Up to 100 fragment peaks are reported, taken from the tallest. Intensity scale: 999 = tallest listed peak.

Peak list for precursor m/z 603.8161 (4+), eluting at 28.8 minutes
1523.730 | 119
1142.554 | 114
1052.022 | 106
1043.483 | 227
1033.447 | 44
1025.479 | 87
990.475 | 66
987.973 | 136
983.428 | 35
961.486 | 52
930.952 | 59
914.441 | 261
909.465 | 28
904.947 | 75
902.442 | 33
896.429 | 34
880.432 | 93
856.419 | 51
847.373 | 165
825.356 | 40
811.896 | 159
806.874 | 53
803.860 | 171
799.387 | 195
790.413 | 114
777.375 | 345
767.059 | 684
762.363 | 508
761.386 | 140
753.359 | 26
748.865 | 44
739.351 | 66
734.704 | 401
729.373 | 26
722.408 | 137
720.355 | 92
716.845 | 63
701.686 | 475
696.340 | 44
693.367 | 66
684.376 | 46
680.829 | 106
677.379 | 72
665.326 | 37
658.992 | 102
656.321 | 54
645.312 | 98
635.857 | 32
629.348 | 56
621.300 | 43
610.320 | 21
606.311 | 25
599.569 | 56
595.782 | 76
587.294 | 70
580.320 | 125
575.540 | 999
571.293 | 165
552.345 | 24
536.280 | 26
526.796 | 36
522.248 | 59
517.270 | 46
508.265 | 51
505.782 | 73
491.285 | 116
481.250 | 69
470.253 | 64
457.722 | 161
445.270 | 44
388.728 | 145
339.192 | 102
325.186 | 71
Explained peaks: 491.285: y5 | 606.311: y6 | 720.355: y7 | 777.375: y8 | 914.441: y9 | 457.722: y9^2 | 1043.483: y10 | 522.248: y10^2 | 1142.554: y11 | 645.312: y12^2 | 680.829: y13^2 | 1523.730: y14 | 762.363: y14^2 | 811.896: y15^2 | 880.432: y16^2 | 587.294: y16^3 | 930.952: y17^2 | 987.973: y18^2 | 658.992: y18^3 | 1052.022: y19^2 | 701.686: y19^3 | 734.704: y20^3 | 767.059: y21^3 | 552.345: b5 | 445.270: b8^2 | 526.796: b9^2 | 635.857: b11^2 | 961.486: b17^2 | 896.429: y9-18 | 1025.479: y10-18 | 753.359: y14-18^2 | 599.569: parent-17^4 | 481.250: internal VYAF | 677.379: internal PVKNTH
Plausible peptides:
  IPVKNTHVYAFVEHGNDLGSSK 99%
PTMs: none | Chemical formula: C108H166N30O33 | Monoisotopic mass: 2411.2234 Da | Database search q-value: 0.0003 | Measured neutral mass: 2411.235 Da | Order not fixed by the main ion series: L18-K22

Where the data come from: The sample material stems from Arabidopsis thaliana. Sample details: strain: Col-0; time: 2.5 weeks growth; medium: soil, 16 hour photoperiod. Digestion of the proteins employed trypsin. Data acquired on Q Exactive.